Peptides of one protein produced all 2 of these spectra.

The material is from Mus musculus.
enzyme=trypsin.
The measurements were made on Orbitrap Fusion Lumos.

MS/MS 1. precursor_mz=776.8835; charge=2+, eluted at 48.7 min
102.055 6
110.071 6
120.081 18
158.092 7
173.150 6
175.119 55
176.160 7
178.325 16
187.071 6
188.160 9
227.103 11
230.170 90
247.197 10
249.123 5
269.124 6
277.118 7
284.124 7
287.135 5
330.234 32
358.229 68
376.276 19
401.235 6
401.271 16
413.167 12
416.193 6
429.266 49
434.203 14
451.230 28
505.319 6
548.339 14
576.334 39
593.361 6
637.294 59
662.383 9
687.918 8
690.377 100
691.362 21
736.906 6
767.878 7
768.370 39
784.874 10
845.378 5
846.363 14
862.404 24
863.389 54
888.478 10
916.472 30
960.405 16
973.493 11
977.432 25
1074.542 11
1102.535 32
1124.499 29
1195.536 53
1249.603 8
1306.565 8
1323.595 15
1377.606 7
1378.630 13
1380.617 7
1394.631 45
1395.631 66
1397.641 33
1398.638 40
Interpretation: (tmt)-QAFNPEGEFQ(deam)R, firm
Assigned peaks: imm(E) at 102.06, imm(F) at 120.08, y1-NH3 at 158.09, y1 at 175.12, internal EG at 187.07, internal PE at 227.10, cleaved tag at 230.17, internal EF-CO at 249.12, internal EF at 277.12, internal PEG at 284.12, y2-NH3 at 287.14, a1 at 330.23, b1 at 358.23, a2 at 401.27, internal PEGE at 413.17, b2 at 429.27, y3-NH3 at 434.20, y3 at 451.23, a3 at 548.34, b3 at 576.33, y5 at 637.29, a4 at 662.38, b4 at 690.38, p-H2O²⁺ at 767.88, p-NH3²⁺ at 768.37, y7-H2O at 845.38, y7-NH3 at 846.36, y7 at 863.39, a6 at 888.48, b6 at 916.47, y8-NH3 at 960.41, b7 at 973.49, y8 at 977.43, a8 at 1074.54, b8 at 1102.54, y9 at 1124.50, y10 at 1195.54, b9 at 1249.60

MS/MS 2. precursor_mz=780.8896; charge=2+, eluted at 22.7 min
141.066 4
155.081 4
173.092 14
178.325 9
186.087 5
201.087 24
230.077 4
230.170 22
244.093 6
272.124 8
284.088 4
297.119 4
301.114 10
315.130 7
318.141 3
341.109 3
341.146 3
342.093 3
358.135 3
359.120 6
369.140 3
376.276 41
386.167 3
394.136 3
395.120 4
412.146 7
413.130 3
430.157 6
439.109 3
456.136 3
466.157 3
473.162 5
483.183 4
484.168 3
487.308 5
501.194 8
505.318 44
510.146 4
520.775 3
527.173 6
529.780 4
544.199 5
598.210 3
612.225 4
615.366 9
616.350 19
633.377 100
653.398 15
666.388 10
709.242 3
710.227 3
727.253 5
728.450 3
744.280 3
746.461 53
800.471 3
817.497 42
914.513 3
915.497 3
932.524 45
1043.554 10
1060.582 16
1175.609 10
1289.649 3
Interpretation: AEANDQDAIQEK(tmt), firm
Assigned peaks: a2 at 173.09, internal AN at 186.09, b2 at 201.09, internal ND at 230.08, cleaved tag at 230.17, internal DQ at 244.09, b3 at 272.12, internal EAN-H2O at 297.12, internal AND at 301.11, internal EAN at 315.13, internal NDQ at 358.14, internal DQD at 359.12, b4-NH3 at 369.14, y1 at 376.28, b4 at 386.17, internal EAND at 430.16, internal NDQD at 473.16, b5-H2O at 483.18, b5-NH3 at 484.17, y2-H2O at 487.31, b5 at 501.19, y2 at 505.32, b6-NH3 at 612.23, y3-H2O at 615.37, y3-NH3 at 616.35, y3 at 633.38, b7-NH3 at 727.25, y4-H2O at 728.45, b7 at 744.28, y4 at 746.46, y5-NH3 at 800.47, y5 at 817.50, y6-H2O at 914.51, y6-NH3 at 915.50, y6 at 932.52, y7-NH3 at 1043.55, y7 at 1060.58, y8 at 1175.61, y9 at 1289.65

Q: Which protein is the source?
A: Myotilin (Myot, Q9JIF9).

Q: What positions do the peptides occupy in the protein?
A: AEANDQDAIQEK (233-244), QAFNPEGEFQR (473-483).

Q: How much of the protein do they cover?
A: 23 of 496 residues; coverage 5%.